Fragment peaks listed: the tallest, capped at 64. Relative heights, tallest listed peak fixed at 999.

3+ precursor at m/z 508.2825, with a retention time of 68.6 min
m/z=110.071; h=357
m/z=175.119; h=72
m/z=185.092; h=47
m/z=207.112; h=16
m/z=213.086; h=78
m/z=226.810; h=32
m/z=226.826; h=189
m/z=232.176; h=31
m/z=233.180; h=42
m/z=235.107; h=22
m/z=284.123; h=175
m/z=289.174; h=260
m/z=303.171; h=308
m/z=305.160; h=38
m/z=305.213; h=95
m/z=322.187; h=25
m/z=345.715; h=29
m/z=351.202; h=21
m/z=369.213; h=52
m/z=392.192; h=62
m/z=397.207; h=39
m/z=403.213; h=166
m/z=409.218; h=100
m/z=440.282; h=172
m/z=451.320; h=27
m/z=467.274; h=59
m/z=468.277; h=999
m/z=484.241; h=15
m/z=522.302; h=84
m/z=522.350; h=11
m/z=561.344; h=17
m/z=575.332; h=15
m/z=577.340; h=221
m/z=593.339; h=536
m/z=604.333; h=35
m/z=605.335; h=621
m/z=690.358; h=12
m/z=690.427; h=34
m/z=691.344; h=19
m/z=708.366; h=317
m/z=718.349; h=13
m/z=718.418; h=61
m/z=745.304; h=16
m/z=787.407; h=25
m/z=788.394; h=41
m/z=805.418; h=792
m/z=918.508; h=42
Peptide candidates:
  (+304.21)-YHLPDAISFR (0.99)
Modifications: a TMTpro tag on the N-terminus | Formula: C65[13C]7H108N16[15N]2O18 | Calculated mass: 1521.8265 Da | Precursor mass error: -0.5 ppm | Observed mass: 1521.826 Da | Residues the ladder does not order: none
Explained peaks: y1 at 175.119; y2 at 322.187; y3 at 409.218; y4 at 522.302; y5 at 593.339; y6 at 708.366; y7 at 805.418; y7++ at 403.213; y8 at 918.508; b1 at 468.277; b2 at 605.335; b2++ at 303.171; b3 at 718.418; y2-NH3 at 305.160; y3-NH3 at 392.192; y5-H2O at 575.332; y6-H2O at 690.358; y6-NH3 at 691.344; y7-H2O at 787.407; y7-NH3 at 788.394; a1 at 440.282; a2 at 577.340; a3 at 690.427; PD-CO internal at 185.092; SF-CO internal at 207.112; PD internal at 213.086; SF internal at 235.107; PDA internal at 284.123; LPDA internal at 397.207; PDAIS internal at 484.241; imm. H at 110.071; whole tag at 305.213

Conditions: The peptides come from proteins digested with trypsin. For these measurements the instrument was Orbitrap Fusion Lumos.